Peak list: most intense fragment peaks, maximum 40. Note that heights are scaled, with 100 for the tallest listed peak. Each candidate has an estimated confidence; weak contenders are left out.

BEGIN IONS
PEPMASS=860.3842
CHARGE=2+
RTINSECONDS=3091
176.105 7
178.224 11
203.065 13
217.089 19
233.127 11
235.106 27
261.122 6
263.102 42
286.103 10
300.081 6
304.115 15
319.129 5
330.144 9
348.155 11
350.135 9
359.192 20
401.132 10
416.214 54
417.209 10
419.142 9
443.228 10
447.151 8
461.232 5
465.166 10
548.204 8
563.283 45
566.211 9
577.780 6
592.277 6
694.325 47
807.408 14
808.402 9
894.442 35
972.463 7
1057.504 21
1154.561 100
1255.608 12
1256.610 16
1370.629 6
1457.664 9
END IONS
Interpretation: FDSDTPYSIMFGPDK
Confidence: 0.99
Calculated monoisotopic mass: 1718.7498 Da
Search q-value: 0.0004
Neutral mass: 1718.754 Da
Order not shown by the fragments: F1-D2, P13-K15
Peak labels:
- 359.192: y3 +PDK
- 416.214: y4 +G
- 563.283: y5 +F
- 694.325: y6 +M
- 807.408: y7 +I
- 894.442: y8 +S
- 1057.504: y9 +Y
- 1154.561: y10 +P
- 577.780: y10^2+
- 1255.608: y11 +T
- 1370.629: y12 +D
- 1457.664: y13 +S
- 263.102: b2 +FD
- 350.135: b3 +S
- 465.166: b4 +D
- 566.211: b5 +T
- 447.151: b4-H2O
- 548.204: b5-H2O
- 235.106: a2
- 203.065: int DS
- 233.127: int PY-CO
- 261.122: int PY
- 286.103: int SDT-H2O
- 304.115: int SDT
- 330.144: int PYS-H2O
- 348.155: int PYS
- 419.142: int DSDT
- 592.277: int PYSIM
- 1256.610: y11 isotope

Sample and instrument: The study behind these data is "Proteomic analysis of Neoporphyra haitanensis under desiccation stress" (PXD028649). Sample: Pyropia haitanensis. Conditions of this sample: material: thalli; treatment: desiccation to 5% relative water content. Enzymatic digestion was performed using trypsin. Recorded with HCD fragmentation (instrument: Orbitrap Fusion Lumos).